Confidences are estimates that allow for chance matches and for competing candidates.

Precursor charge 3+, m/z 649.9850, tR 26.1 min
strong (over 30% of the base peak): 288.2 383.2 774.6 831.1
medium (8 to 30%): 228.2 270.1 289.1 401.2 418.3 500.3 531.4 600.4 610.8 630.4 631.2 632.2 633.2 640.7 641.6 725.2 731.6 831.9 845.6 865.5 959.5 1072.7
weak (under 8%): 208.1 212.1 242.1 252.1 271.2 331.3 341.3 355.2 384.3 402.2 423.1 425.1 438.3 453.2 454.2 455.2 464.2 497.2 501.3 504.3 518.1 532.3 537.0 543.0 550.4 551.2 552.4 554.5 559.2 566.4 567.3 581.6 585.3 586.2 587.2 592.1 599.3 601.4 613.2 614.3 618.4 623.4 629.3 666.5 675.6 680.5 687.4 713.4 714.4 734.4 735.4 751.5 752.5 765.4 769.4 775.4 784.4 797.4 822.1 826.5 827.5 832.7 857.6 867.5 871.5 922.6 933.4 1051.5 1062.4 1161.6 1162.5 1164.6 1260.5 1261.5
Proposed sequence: [Formyl]-TGTIVVEGHELHDEDIR
ID confidence: fair, 80%
Fragment annotation:
ion	m/z
b3-H2O or y2-H2O	270.1
y2 or b3	288.2
b4-H2O	383.2
b4-H2O iso1	384.3
b4	401.2
b4 iso1	402.2
b5	500.3
b5 iso1	501.3
b6	599.3
y10 2+	610.8
y5-H2O	629.3
y5-NH3	630.4
y12 2+	725.2
y13 2+	774.6
y6	784.4
y14 2+ or b15 2+	831.1
b9	922.6
b10	1051.5
b11	1164.6

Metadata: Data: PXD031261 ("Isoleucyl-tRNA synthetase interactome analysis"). The sample comes from Homo sapiens. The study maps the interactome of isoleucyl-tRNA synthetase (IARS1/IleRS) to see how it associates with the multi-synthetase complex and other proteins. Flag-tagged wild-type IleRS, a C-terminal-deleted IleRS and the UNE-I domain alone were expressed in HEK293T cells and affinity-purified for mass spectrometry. Conditions of this sample: strain: HEK293T; material: cells; extract: anti-Flag affinity purification eluate, in-gel tryptic digest. The protease used was trypsin. Spectra were acquired by CID fragmentation; the instrument was Orbitrap Fusion Lumos. The fragment scans are low resolution (about ±0.5 m/z).